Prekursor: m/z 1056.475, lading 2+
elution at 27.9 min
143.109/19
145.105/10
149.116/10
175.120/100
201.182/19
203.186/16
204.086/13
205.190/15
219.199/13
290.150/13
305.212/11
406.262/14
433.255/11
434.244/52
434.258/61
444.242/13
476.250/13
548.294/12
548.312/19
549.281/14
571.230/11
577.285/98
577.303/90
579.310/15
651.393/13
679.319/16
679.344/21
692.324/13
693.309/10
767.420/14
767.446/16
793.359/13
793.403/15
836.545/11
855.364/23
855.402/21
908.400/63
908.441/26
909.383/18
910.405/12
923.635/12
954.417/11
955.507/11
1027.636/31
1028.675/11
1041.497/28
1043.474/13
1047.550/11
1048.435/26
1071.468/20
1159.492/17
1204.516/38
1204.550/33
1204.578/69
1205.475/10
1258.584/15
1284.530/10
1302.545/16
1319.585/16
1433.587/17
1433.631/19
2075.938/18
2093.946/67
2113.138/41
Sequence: (itraq8)-ENMNDYSVYDTSVDR
Chance of being right: 0.99
Formula: C81[13C]7H134N23[15N]O34S; Theoretical neutral mass: 2110.9420 Da; Share of listed intensity explained: 37%; Order not shown by the fragments: S7-V8, S12-V13
Peaks accounted for: 175.120 (y1); 290.150 (y2); 476.250 (y4); 577.285 (y5); 692.324 (y6); 855.402 (y7); 1041.497 (y9); 1204.550 (y10); 1319.585 (y11); 1433.631 (y12); 434.258 (b1); 548.294 (b2); 679.344 (b3); 908.400 (b5); 1071.468 (b6); 1302.545 (y11-NH3); 406.262 (a1); 305.212 (whole tag)

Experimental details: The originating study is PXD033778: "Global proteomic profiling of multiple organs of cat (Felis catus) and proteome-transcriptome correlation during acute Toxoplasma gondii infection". Organism: Felis catus. Recorded for this sample: time: 7 days post-infection. Protease for the digest: trypsin. The mass spectrometer was TripleTOF 5600.